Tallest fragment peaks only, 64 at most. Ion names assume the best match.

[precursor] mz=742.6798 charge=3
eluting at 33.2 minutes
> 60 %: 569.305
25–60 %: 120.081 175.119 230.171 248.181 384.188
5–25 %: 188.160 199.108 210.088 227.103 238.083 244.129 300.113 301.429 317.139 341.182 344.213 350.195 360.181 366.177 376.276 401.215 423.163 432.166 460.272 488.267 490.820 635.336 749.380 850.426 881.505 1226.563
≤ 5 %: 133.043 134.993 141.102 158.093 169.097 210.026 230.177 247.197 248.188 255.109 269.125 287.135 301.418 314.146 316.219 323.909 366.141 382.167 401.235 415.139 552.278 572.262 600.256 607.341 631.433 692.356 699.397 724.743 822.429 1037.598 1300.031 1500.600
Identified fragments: y1 175.119, y3 401.215, y5 569.305, b1 344.213, b2 401.235, b3 488.267, b4 635.336, b5 692.356, b6 749.380, b7 850.426, b10 1226.563, y1-NH3 158.093, y2-NH3 287.135, y3-NH3 384.188, y5-NH3 552.278, y7-H2O 822.429, a1 316.219, a3 460.272, a4 607.341, int PA-CO 141.102, int PA 169.097, int PE-CO 199.108, int PE 227.103, int C[+57.0215]R 317.139, int DC[+57.0215]R 432.166, imm. F 120.081, imm. C(cam) 133.043, tag ion 230.171
Sequence: [+229.1629]-NGSFGGTFNDC[+57.0215]RDPAPER
Assignment confidence: 99%
Formula: C90[13C]4H141N28[15N]O32S
Calculated mass: 2225.0123 Da
Error: +2.4 ppm
Explained intensity: 67%
Taxon: Mus musculus
Stretches of unproven order: F8-D10, C11-D13, P14-A15, P16-E17

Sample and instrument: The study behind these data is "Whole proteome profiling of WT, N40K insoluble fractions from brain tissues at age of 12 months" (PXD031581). Taxon: Mus musculus. Recorded for this sample: run type: fraction series; material: hippocampus; time: 12 months of age; extract: RIPA-insoluble fraction (8 M urea, 2% SDS); tmt mix: wild type and N40K transgenic; fraction: 35. Protease: trypsin. The peptide ions were fragmented by HCD; the mass spectrometer was Q Exactive HF.